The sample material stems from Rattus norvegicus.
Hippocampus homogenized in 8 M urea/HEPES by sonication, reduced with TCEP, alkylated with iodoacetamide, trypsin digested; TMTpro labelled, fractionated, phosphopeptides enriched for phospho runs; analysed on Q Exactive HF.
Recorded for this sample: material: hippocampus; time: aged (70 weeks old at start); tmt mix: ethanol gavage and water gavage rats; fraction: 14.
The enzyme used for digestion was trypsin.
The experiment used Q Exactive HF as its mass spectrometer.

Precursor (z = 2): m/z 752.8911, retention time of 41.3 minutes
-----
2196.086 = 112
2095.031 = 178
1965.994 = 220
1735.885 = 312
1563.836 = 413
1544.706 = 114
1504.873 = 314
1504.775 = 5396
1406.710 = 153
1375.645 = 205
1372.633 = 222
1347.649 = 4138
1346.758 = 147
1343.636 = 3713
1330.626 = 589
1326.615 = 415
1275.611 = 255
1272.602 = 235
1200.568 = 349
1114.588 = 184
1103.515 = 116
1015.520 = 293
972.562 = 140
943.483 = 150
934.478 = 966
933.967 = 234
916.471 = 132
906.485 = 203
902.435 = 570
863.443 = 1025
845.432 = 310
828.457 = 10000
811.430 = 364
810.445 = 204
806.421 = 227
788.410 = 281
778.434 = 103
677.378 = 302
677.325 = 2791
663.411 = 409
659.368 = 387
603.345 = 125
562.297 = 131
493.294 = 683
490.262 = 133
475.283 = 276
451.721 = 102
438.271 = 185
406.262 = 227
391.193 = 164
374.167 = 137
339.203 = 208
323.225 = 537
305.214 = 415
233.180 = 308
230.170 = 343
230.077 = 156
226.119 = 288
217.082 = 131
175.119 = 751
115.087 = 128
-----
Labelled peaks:
y1+: 175.119
intact tag: 305.214
int PQL: 339.203
y3-NH3+: 374.167
y3+: 391.193
int PQLV: 438.271
y4+: 490.262
b2+: 562.297
y5+: 603.345
b3+: 677.325
y7-H2O+: 810.445
y7-NH3+: 811.430
y7+: 828.457
b5+: 902.435
y8+: 943.483
b6+: 1015.520
y9+: 1103.515
b7+: 1114.588
prec+: 1504.775
Best match: [TMTpro]-PC[Carbamidomethyl]DPQLVSER
Certainty: 0.99
Modified residues: a TMTpro tag on the N-terminus and carbamidomethylation on C2
Formula: C57[13C]7H106N16[15N]2O21S
Explained intensity: 53%
Backbone bonds with an ion: 7 of 9